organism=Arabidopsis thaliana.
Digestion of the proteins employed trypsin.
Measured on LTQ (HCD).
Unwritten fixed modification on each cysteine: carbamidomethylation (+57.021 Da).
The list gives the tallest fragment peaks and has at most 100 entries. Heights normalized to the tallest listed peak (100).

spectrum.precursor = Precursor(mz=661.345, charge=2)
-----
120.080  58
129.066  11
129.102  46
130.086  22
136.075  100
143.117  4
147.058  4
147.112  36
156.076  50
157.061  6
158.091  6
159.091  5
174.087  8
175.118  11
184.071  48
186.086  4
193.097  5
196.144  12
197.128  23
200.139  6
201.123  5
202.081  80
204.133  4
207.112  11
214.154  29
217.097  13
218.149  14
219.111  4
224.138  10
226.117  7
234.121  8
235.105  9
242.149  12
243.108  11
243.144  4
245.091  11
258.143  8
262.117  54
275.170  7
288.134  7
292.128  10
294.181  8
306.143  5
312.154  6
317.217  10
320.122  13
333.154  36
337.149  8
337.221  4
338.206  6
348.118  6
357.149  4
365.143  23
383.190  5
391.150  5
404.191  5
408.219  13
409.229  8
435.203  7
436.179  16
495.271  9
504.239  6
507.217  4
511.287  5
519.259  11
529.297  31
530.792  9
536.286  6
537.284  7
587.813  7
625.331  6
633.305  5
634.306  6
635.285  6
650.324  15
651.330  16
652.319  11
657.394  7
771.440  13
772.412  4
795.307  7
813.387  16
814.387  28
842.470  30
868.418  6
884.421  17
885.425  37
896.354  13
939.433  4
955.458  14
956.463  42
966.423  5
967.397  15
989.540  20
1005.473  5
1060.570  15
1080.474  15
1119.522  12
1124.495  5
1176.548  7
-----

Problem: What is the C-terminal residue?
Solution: K (lysine).

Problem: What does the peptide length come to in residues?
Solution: It has 12 residues.

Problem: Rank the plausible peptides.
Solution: FNAFANKPDVAK (prob. 99%)

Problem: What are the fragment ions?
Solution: 120.080: immonium F | 129.102: y1-H2O | 130.086: y1-NH3 | 147.112: y1 | 200.139: y2-H2O | 201.123: y2-NH3 | 218.149: y2 | 234.121: a2 | 245.091: b2-NH3 | 262.117: b2 | 312.154: internal PDV | 317.217: y3 | 333.154: b3 | 383.190: internal PDVA | 404.191: internal NAFA | 495.271: y9²⁺ | 511.287: y5-H2O | 529.297: y5 | 530.792: y10²⁺ | 587.813: y11²⁺ | 657.394: y6 | 771.440: y7 | 842.470: y8 | 989.540: y9 | 1005.473: b9 | 1060.570: y10

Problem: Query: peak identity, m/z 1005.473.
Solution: mz=1005.473; ion=b9; description=the first 9 residues (FNAFANKPD), charge 1+

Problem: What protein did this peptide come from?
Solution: Beta-glucosidase 20 (BGLU20, Q84WV2), residues 385 to 396 (shared; other genes: 3).

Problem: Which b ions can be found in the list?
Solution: b2, b3 and b9.

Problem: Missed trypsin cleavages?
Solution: No missed cleavages.